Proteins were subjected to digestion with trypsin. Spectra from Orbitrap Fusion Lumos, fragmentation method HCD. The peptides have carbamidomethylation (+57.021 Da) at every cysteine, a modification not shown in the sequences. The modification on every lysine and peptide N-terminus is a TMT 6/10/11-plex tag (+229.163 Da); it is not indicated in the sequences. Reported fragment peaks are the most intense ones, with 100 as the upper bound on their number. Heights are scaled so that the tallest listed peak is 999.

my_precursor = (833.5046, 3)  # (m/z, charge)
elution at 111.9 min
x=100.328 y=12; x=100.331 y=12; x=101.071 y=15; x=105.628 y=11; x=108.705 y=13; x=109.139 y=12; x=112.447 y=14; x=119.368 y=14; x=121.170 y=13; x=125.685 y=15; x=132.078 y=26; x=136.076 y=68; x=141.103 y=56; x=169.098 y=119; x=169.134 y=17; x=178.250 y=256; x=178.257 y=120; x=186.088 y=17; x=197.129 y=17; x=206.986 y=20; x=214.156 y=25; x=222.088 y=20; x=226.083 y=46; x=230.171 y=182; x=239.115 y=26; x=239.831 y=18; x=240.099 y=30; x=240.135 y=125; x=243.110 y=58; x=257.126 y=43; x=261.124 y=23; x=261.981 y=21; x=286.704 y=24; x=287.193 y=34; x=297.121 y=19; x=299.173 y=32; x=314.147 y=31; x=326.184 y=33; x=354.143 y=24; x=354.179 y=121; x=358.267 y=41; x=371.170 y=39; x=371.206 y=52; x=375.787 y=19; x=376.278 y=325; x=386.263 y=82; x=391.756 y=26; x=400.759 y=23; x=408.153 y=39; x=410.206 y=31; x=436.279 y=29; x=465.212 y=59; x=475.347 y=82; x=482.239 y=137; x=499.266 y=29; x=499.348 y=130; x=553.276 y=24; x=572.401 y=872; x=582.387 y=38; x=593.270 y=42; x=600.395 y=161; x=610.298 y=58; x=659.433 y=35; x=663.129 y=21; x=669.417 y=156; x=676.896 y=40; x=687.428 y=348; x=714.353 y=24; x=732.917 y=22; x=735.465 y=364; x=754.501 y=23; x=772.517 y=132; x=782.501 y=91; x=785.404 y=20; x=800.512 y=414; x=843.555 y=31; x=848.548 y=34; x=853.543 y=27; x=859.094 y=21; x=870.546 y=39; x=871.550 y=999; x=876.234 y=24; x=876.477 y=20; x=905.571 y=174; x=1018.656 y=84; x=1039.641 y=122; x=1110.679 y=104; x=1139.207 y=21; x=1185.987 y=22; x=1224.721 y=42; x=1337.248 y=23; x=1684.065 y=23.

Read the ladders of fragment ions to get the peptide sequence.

From precursor m/z 833.5046 and charge 3+, the neutral mass comes to 2497.492 Da.

Starting from water plus a proton (19.018), the y series reads from the C-terminus:
y1 376.278: +357.260 = K(+229.16)
y2 475.347: +99.069 = V
y3 572.401: +97.054 = P
y4 735.465: +163.064 = Y
y5 848.548: +113.083 = L/I
y6 905.571: +57.023 = G
y7 1018.656: +113.085 = L/I
Between the last y ion and the whole peptide (MH+): 1479.84 = a gap that this step does not resolve

With a proton (1.007) as the starting point, the b ladder from the N-terminus reads:
b1 287.193: +286.186 = G with the terminal +229.16
b2 386.263: +99.070 = V
b3 499.348: +113.085 = L/I
b4 600.395: +101.047 = T
b5 687.428: +87.033 = S
b6 800.512: +113.084 = L/I
b7 871.550: +71.038 = A
b9 1039.641: +168.091 = maybe A + P; order not shown
b10 1110.679: +71.038 = A
b11 1224.721: +114.042 = N

The complement of y 1018.656 lies 256.13 from b 1224.721: perhaps Q + Q

From these steps alone: GVLTSLA{168.091}AN{256.13}LGLYPVK. Leu and Ile weigh the same, so both are written L.

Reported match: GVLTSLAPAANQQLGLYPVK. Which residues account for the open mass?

168.091 = PA (calculated 168.090)
256.13 = QQ (calculated 256.117)
The whole peptide comes to 2497.467 Da, against 2497.492 measured.

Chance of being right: 0.99
Explained peaks: 101.071 (Q immonium); 136.076 (Y immonium); 141.103 (internal AP-CO); 169.098 (internal AP); 169.134 (internal PV-CO); 186.088 (internal AN); 197.129 (internal PV); 230.171 (cleaved tag); 240.135 (internal APA); 243.110 (internal NQ); 257.126 (internal QQ); 261.124 (internal YP); 286.704 (y3^2); 287.193 (b1); 299.173 (internal QLG); 314.147 (internal ANQ); 354.179 (internal PAAN); 358.267 (a2); 371.170 (internal NQQ); 376.278 (y1); 386.263 (b2); 475.347 (y2); 482.239 (internal PAANQ); 499.348 (b3); 572.401 (y3); 582.387 (b4-H2O); 600.395 (b4); 610.298 (internal PAANQQ); 659.433 (a5); 669.417 (b5-H2O); 687.428 (b5); 735.465 (y4); 772.517 (a6); 782.501 (b6-H2O); 800.512 (b6); 843.555 (a7); 848.548 (y5); 853.543 (b7-H2O); 871.550 (b7); 905.571 (y6); 1018.656 (y7); 1039.641 (b9); 1110.679 (b10); 1224.721 (b11)